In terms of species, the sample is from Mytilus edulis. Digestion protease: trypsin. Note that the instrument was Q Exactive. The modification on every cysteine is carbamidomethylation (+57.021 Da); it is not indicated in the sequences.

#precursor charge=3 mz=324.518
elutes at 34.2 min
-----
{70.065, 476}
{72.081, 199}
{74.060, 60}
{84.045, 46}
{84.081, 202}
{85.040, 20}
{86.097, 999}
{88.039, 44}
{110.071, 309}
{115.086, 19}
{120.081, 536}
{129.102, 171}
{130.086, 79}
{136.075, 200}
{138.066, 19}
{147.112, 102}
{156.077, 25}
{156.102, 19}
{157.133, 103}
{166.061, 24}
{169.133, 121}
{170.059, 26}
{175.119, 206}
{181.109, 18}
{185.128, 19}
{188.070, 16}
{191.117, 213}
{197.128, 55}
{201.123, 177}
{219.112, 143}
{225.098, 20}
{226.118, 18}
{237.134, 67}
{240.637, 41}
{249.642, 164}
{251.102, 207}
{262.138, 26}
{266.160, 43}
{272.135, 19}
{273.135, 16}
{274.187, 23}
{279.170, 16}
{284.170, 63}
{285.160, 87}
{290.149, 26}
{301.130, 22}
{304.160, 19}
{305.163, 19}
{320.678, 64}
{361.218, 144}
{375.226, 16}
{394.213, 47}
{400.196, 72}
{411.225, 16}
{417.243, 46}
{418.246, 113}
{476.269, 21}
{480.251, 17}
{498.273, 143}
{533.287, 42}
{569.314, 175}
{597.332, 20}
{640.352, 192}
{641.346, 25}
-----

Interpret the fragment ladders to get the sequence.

The precursor, m/z 324.518 with charge state 3+, has neutral mass 970.532 Da.

y series read C-terminus first; origin at water plus a proton (19.018):
y1 175.119: +156.101 = R
y2 274.187: +99.068 = V
y3 361.218: +87.031 = S
y4 498.273: +137.055 = H
y5 569.314: +71.041 = A
y6 640.352: +71.038 = A
Final y -> MH+: 331.19 = residues not identified by this step

Combined: {331.19}AAHSVR. These steps give only the mass of each gap.

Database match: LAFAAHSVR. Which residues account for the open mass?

331.19: LAF, 331.190 by calculation
The whole peptide comes to 970.535 Da, against 970.532 measured.

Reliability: 99%
Explained peaks: 72.081 imm. V; 86.097 imm. L/I; 110.071 imm. H; 120.081 imm. F; 157.133 a2+; 175.119 y1+; 185.128 b2+; 191.117 internal AF-CO; 219.112 internal AF; 225.098 internal HS; 240.637 y4-H2O++; 249.642 y4++; 274.187 y2+; 285.160 y5++; 290.149 internal AFA; 320.678 y6++; 361.218 y3+; 394.213 y7++; 498.273 y4+; 569.314 y5+; 640.352 y6+